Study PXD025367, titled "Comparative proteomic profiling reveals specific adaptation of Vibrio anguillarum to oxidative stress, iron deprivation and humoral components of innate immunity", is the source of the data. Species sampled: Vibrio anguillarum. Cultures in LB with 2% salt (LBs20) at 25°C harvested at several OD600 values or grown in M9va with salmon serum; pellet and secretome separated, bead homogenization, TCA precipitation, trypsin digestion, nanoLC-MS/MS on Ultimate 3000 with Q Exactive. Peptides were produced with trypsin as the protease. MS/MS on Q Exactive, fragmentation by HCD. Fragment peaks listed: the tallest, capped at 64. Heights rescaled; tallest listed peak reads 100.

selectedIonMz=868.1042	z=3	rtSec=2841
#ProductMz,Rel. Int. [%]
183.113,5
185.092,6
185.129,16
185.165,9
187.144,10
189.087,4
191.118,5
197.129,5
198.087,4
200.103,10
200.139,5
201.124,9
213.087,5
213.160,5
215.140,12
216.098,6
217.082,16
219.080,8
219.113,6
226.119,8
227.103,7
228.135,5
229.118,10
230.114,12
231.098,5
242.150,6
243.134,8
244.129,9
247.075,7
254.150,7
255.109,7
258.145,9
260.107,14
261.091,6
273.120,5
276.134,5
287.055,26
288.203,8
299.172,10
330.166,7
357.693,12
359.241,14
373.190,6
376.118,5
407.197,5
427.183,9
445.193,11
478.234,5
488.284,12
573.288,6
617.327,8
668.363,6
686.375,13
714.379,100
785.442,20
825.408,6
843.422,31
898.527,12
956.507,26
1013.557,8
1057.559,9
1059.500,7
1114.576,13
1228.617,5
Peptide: TDLDKLVIDMETNGTLEPEEAIR (confidence 99%)
Modified residues: none | Elemental formula: C110H184N28O42S | Theoretical neutral mass: 2601.2844 Da | Precursor error: +2.5 ppm | Share of listed intensity explained: 76% | Organism: Vibrio anguillarum | Residues whose order the peaks leave open: T1-D2, M10-T12, I22-R23
Peaks accounted for: 185.129 -> internal-AI, 185.165 -> internal-LV-CO, 187.144 -> internal-TL-CO, 189.087 -> a2, 197.129 -> internal-TL-H2O, 198.087 -> internal-TN-H2O, 201.124 -> internal-DL-CO, 213.087 -> internal-ET-H2O, 213.160 -> internal-LV, 215.140 -> internal-TL, 216.098 -> internal-TN, 217.082 -> b2, 219.080 -> internal-DM-CO, 227.103 -> internal-EP, 229.118 -> internal-DL, 231.098 -> internal-ET, 243.134 -> internal-LE, 244.129 -> internal-DK, 247.075 -> internal-DM, 255.109 -> internal-TNG-H2O, 261.091 -> internal-ME, 273.120 -> internal-TNG, 288.203 -> y2, 330.166 -> b3, 357.693 -> y6(2+), 359.241 -> y3, 376.118 -> internal-DME, 427.183 -> b4-H2O, 445.193 -> b4, 488.284 -> y4, 573.288 -> b5, 617.327 -> y5, 668.363 -> b6-H2O, 686.375 -> b6, 714.379 -> y6, 785.442 -> b7, 825.408 -> y7-H2O, 843.422 -> y7, 898.527 -> b8, 956.507 -> y8, 1013.557 -> b9, 1057.559 -> y9, 1114.576 -> y10, 1228.617 -> y11